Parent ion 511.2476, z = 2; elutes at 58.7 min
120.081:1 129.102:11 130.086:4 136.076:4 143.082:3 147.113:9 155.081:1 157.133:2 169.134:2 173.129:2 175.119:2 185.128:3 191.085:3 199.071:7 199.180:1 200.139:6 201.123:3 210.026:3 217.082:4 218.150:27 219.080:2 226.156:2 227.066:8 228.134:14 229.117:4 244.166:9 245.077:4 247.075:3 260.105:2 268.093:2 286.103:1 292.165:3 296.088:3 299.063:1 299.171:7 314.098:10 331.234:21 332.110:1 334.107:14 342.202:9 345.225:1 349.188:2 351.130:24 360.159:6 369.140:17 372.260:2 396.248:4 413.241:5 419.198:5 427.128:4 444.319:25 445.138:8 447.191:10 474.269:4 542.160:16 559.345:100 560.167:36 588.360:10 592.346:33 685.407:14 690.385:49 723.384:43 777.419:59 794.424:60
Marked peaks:
129.102,y(1)-H2O
130.086,y(1)-NH3
147.113,y(1)
157.133,internal IA-CO
185.128,internal IA
191.085,internal SM-CO
200.139,y(2)-H2O
201.123,y(2)-NH3
217.082,a(2)
218.150,y(2)
219.080,internal SM
227.066,b(2)-H2O
229.117,internal DL
245.077,b(2)
247.075,internal MD
314.098,b(3)-H2O
331.234,y(3)
332.110,b(3)
334.107,internal DSM
342.202,internal DLI
360.159,internal MDL
413.241,internal DLIA
444.319,y(4)
445.138,b(4)-H2O
447.191,internal SMDL
559.345,y(5)
560.167,b(5)-H2O
690.385,y(6)
777.419,y(7)
Match: EDSMDLIAK
ID confidence: 99%
Chemical formula: C42H72N10O17S | Matched intensity: 59% | Bonds covered: 7 of 8 | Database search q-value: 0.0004 | Protein match: Citrate synthase, mitochondrial (CS, O75390) | Position in protein: 200-208 | Order taken from the database: E1-D2

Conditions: Taxon: Homo sapiens. The sample: clinical group: ovarian cancer metastasis; extract: ECM enrichment, urea solubilization, trypsin digest. Proteins were proteolysed with trypsin. Recorded on Q Exactive.